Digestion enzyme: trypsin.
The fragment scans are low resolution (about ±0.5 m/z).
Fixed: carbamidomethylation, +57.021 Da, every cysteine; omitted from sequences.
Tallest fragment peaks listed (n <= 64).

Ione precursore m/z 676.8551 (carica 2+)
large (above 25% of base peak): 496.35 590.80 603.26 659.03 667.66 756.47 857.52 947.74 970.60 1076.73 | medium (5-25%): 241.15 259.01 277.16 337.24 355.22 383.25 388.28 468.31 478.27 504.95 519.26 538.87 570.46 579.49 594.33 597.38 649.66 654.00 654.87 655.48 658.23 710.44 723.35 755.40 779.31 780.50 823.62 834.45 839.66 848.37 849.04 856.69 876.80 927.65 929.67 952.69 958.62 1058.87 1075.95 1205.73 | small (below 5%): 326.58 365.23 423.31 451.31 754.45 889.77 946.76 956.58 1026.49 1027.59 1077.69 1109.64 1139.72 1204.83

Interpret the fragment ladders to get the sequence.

Precursor m/z 676.8551, charge 2+, neutral mass 1351.696 Da.

Reading the y ions from the C-terminus, with water plus a proton (19.018) as the start:
y2 277.16: +258.14 = a gap consistent with E + E
y4 519.26: +242.10 = possibly E + L/I, or K/Q + N
y(n) 655.48: +136.22 = an open gap
y(n) 756.47: +100.99 = T
y(n) 857.52: +101.05 = T
y(n) 970.60: +113.08 = L/I
The whole peptide (MH+) lies 382.10 above the last y ion, matching an open gap

b ladder (N-terminus first), start = proton (1.007):
b(n) 383.25: +382.24 = an open gap
b(n) 496.35: +113.10 = L/I
b(n) 597.38: +101.03 = T
b(n) 834.45: +237.07 = an open gap
b(n) 947.74: +113.29 = L/I
b(n) 1076.73: +128.99 = E
b(n) 1205.73: +129.00 = E
From the last b ion to the whole peptide (MH+ - H2O): 128.96 = E

Putting the steps together: {382.24}LTT{136.22}LEEE. This is not a full sequence. Leu and Ile weigh the same, so both are written L.

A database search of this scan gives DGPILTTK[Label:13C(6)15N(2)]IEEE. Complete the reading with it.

382.24 Da is DGPI, whose residues add up to 382.185.
136.22 Da is K[Label:13C(6)15N(2)], whose residues add up to 136.109.
The peptide's calculated mass is 1351.696 Da.

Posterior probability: 99%
Assignments: 277.16 = y2+; 519.26 = y4+; 655.48 = y5+; 756.47 = y6+; 857.52 = y7+; 970.60 = y8+; 590.80 = y10++; 383.25 = b4+; 496.35 = b5+; 597.38 = b6+; 834.45 = b8+; 947.74 = b9+; 1076.73 = b10+; 538.87 = b10++; 1205.73 = b11+; 603.26 = b11++; 388.28 = y3-H2O+; 952.69 = y8-H2O+; 365.23 = b4-H2O+; 478.27 = b5-H2O+; 929.67 = b9-H2O+; 355.22 = a4+; 468.31 = a5+; 667.66 = precursor-H2O++; 1077.69 = b10+ 13C